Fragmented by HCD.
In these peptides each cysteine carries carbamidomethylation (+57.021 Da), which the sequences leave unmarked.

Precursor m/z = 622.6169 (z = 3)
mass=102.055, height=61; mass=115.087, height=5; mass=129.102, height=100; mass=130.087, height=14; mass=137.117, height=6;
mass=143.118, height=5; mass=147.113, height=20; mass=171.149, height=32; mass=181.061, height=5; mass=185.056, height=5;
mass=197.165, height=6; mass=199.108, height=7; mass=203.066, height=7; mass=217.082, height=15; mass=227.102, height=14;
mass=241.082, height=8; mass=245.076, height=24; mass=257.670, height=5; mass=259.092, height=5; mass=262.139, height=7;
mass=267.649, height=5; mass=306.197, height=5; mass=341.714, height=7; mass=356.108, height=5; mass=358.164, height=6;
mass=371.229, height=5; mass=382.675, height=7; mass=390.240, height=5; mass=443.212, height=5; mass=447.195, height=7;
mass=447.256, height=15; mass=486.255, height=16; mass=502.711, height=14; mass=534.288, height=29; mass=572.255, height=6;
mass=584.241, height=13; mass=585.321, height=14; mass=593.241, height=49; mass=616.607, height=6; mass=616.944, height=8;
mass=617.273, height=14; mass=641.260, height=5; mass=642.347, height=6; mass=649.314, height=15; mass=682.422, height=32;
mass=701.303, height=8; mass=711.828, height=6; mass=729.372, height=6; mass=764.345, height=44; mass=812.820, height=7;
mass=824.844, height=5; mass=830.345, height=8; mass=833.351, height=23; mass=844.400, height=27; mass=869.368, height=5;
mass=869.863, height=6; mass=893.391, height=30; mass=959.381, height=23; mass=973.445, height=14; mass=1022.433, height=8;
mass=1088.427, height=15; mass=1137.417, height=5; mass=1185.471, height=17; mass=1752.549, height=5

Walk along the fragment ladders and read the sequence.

A neutral mass of 1864.829 Da follows from the precursor at m/z 622.6169 with charge 3+.

Stepping through the y ions from the C-terminus, beginning from water plus a proton (19.018):
y1 147.113: +128.095 = K
y2 262.139: +115.026 = D
y3 390.240: +128.101 = K
y4 447.256: +57.016 = G
y5 534.288: +87.032 = S
y6 649.314: +115.026 = D
y7 764.345: +115.031 = D
y8 893.391: +129.046 = E
y9 1022.433: +129.042 = E
From the end of the y ladder to the whole peptide (MH+): 843.40 = a stretch of undetermined residues

b series, reading in from the N-terminus, initial value a proton (1.007):
b? 371.229: +370.222 = a stretch of undetermined residues
b? 486.255: +115.026 = D
b? 585.321: +99.066 = V
b? 642.347: +57.026 = G
b? 729.372: +87.025 = S
b? 844.400: +115.028 = D
b? 973.445: +129.045 = E

Sequence with mass gaps: (370.222 Da)DVGSDEEDDSGKDK.

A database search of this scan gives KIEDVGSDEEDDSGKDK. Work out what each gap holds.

Gap 370.222 -> KIE (370.222)
The peptide's calculated mass is 1864.817 Da.

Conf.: confident
Ion assignments: 102.055 = imm E, 129.102 = y1-18, 130.087 = y1-17, 147.113 = y1, 262.139 = y2, 267.649 = y5^2, 371.229 = b3, 382.675 = y7^2, 390.240 = y3, 447.195 = y8^2, 447.256 = y4, 486.255 = b4, 502.711 = y9-18^2, 534.288 = y5, 585.321 = b5, 616.607 = precursor-18^3, 616.944 = precursor-17^3, 617.273 = precursor-17^3 13C, 641.260 = y12^2, 642.347 = b6, 649.314 = y6, 729.372 = b7, 764.345 = y7, 812.820 = y15^2, 844.400 = b8, 869.368 = y16^2, 869.863 = y16^2 13C, 893.391 = y8, 973.445 = b9, 1022.433 = y9